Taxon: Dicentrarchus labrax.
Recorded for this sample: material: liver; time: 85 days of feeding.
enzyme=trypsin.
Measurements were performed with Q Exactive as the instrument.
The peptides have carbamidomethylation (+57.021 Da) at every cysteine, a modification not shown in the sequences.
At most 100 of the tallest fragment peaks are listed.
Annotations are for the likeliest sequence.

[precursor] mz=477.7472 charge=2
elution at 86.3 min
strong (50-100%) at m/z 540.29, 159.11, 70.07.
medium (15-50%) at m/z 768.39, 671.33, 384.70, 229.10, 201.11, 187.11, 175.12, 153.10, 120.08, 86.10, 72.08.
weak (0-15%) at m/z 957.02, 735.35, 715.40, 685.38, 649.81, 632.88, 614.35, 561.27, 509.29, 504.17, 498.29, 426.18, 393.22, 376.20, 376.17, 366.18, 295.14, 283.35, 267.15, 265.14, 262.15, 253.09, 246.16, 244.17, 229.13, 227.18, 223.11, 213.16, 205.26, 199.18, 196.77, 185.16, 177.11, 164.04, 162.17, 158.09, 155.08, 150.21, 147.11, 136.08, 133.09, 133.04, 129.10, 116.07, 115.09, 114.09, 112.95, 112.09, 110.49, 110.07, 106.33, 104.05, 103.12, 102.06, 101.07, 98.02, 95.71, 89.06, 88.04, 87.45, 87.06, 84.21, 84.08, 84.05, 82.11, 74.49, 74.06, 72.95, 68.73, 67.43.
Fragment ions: {"70.07": "imm(P)", "72.08": "imm(V)", "104.05": "imm(M)", "112.09": "imm(R-NH3)", "120.08": "imm(F)", "158.09": "y1-NH3", "159.11": "a2", "175.12": "y1", "187.11": "b2", "201.11": "int(PM-CO)", "229.10": "int(PM)", "229.13": "y2-NH3", "246.16": "y2", "267.15": "int(FF-CO)", "295.14": "int(FF)", "366.18": "int(FFA)", "376.17": "int(PMF)", "376.20": "y3-NH3", "384.70": "y6(2+)", "393.22": "y3", "426.18": "int(MFF)", "540.29": "y4", "671.33": "y5", "768.39": "y6"}
Top hit: SVPMFFAR
Probability correct: 99%
Mass error: +0.6 ppm
Explained intensity: 67%
Source protein: Annexin (anxa6, A0A8C4HR28)
Protein positions: 251-258
Organism: Dicentrarchus labrax
Neutral mass: 953.480 Da
Stretches of unproven order: S1-V2